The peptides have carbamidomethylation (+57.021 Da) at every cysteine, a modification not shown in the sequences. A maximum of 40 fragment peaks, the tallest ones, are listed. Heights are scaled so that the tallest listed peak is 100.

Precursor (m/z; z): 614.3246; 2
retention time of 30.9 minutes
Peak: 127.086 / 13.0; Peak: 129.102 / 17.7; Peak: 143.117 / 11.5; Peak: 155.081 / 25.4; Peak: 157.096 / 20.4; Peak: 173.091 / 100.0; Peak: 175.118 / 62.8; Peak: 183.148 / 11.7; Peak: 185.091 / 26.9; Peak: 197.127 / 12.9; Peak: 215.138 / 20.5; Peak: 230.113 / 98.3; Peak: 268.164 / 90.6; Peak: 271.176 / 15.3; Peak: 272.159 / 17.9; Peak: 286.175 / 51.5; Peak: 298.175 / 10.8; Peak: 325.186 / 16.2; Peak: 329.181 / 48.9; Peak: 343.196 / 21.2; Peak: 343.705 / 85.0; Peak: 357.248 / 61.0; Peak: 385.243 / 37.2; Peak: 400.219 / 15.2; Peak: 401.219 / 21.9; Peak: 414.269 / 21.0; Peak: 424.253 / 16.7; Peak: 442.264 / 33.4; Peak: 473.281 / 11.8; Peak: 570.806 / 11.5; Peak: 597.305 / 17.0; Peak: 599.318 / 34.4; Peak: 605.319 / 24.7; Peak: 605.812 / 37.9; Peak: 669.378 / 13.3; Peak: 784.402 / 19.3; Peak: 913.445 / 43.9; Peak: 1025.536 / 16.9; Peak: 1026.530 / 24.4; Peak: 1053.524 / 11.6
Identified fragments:
| m/z | ion |
|---|---|
| 175.118 | y1 |
| 473.281 | y4 |
| 343.705 | y6 2+ |
| 401.219 | y7 2+ |
| 570.806 | y10 2+ |
| 185.091 | b2 |
| 298.175 | b3 |
| 1053.524 | b10 |
| 271.176 | y2-NH3 |
| 669.378 | y6-NH3 |
| 784.402 | y7-NH3 |
| 913.445 | y8-NH3 |
| 1025.536 | y9-H2O |
| 1026.530 | y9-NH3 |
| 157.096 | a2 |
| 605.319 | p-H2O 2+ |
| 605.812 | p-NH3 2+ |
Likeliest peptide: SPIEDGRGQIR (confidence 99%)
Elemental formula: C50H86N18O18; Precursor error: -1.7 ppm; Intensity explained: 37%; Bond coverage: 7 of 10; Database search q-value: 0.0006; From protein: Protein translocase subunit SecD (secD, H9UE72); Measured neutral mass: 1226.635 Da; Residues whose order the peaks leave open: G6-R7, G8-I10

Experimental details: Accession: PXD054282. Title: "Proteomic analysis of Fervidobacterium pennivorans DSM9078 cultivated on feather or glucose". The sample is from Fervidobacterium pennivorans DSM 9078. Recorded for this sample: strain: DSM 9078; genome: CP003260. The proteins underwent trypsin digestion. Spectra from Orbitrap Exploris 480.